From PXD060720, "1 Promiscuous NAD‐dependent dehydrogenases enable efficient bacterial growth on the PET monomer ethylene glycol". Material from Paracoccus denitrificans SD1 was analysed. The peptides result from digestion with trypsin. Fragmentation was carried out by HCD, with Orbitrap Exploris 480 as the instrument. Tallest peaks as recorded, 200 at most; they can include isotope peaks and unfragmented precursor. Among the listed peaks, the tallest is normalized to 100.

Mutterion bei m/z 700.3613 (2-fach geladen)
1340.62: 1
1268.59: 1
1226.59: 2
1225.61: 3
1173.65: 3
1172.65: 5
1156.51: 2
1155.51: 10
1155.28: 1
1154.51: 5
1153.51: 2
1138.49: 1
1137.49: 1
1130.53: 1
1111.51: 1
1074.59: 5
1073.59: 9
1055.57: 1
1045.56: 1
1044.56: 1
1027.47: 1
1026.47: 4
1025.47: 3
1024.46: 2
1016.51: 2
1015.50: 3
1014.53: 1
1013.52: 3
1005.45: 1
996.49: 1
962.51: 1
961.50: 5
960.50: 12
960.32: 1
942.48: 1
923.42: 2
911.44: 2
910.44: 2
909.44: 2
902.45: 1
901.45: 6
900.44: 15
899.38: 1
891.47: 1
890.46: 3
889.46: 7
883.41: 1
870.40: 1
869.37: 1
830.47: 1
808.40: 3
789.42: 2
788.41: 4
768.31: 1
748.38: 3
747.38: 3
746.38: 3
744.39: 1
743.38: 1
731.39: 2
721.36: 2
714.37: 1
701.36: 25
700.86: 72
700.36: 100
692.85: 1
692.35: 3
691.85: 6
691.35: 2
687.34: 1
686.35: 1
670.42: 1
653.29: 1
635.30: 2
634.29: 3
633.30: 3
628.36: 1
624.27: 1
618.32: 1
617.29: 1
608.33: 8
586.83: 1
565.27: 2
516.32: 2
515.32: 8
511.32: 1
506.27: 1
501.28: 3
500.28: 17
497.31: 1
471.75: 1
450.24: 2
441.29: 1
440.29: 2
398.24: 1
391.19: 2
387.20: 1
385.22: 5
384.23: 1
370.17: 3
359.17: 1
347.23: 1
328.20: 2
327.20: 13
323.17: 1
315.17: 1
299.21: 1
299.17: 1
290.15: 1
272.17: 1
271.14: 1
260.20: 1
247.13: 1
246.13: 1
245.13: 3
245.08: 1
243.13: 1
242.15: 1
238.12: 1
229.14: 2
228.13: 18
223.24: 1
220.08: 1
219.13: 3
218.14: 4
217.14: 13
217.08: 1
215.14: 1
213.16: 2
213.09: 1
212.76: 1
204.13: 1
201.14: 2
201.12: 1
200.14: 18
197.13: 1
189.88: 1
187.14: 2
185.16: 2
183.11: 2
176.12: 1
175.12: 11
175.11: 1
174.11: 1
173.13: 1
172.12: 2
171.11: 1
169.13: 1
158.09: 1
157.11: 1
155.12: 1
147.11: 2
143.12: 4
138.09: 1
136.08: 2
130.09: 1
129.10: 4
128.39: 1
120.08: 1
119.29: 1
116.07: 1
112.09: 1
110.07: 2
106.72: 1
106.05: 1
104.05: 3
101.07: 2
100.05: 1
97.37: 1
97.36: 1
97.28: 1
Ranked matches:
* RLDLSEADLPDR (confidence 99%)
Modified residues: none | Elemental formula: C58H98N18O22 | Intensity explained: 49% | Taxon: Paracoccus denitrificans | Neutral mass: 1398.708 Da
Peaks accounted for:
- imm R-NH3, 112.09
- y1-H2O+, 157.11
- y1-NH3+, 158.09
- y1+, 175.12
- y1+ M+1, 176.12
- y2+, 290.15
- y3-NH3+, 370.17
- b3+, 385.22
- y3+, 387.20
- y4+, 500.28
- y4+ M+1, 501.28
- y6+, 686.35
- y6+ M+1, 687.34
- precursor-H2O++, 691.35
- precursor-NH3++, 691.85
- precursor-NH3++ M+1, 692.35
- precursor-NH3++ M+2, 692.85
- precursor++, 700.36
- precursor++ M+1, 700.86
- precursor++ M+2, 701.36
- b6+, 714.37
- b8-NH3+, 883.41
- b8+, 900.44
- b9+, 1013.52
- b9+ M+1, 1014.53
- y9+, 1015.50
- y9+ M+1, 1016.51
- y10+, 1130.53
- b11+, 1225.61
- y11-NH3+, 1226.59
Further peaks fit a co-eluting peptide: LRMNIDASSSTDSGVDFGAR [z=3] - y4+ 450.24, y5+ 565.27, b5+ 628.36, y7+ 721.36, b8+ 901.45, y9+ 923.42, y10+ 1024.46